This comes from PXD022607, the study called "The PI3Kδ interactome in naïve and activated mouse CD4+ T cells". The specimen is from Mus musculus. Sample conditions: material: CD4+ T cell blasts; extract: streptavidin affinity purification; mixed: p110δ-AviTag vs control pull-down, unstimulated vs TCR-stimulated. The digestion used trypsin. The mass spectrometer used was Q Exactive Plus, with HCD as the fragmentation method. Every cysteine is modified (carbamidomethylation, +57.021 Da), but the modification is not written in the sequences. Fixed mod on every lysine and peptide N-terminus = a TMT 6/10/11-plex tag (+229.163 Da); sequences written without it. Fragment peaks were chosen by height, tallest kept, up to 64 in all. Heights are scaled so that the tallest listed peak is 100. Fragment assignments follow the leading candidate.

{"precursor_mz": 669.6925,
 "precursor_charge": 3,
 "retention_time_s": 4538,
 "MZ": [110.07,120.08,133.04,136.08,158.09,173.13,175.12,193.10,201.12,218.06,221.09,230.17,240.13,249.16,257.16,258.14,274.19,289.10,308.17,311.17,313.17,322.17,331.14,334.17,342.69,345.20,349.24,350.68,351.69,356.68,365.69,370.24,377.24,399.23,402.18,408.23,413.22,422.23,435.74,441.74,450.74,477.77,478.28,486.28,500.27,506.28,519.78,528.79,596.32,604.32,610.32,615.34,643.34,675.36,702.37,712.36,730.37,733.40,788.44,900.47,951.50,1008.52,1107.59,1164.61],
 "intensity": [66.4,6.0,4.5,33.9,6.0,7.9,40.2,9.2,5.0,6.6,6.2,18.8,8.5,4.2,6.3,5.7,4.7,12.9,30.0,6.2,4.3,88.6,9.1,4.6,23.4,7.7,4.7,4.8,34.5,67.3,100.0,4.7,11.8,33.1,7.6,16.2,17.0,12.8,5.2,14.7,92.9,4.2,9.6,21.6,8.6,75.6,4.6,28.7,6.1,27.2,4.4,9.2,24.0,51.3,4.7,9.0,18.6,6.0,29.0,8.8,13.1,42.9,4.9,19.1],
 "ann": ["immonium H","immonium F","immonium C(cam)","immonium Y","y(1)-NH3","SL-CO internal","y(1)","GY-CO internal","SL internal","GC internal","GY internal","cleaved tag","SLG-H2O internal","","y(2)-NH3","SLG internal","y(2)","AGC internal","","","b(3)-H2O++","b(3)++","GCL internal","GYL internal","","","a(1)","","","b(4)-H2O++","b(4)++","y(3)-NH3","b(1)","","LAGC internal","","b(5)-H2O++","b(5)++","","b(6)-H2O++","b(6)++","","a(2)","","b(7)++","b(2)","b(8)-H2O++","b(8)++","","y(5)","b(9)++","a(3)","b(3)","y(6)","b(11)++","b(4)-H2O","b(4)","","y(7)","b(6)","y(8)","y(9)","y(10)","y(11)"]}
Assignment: FEHSLGVGYLAGCLVR, probability 99%
Chemical formula: C88[13C]4H144N23[15N]O24S
Calculated mass: 2006.0611 Da
Share of listed intensity explained: 84%
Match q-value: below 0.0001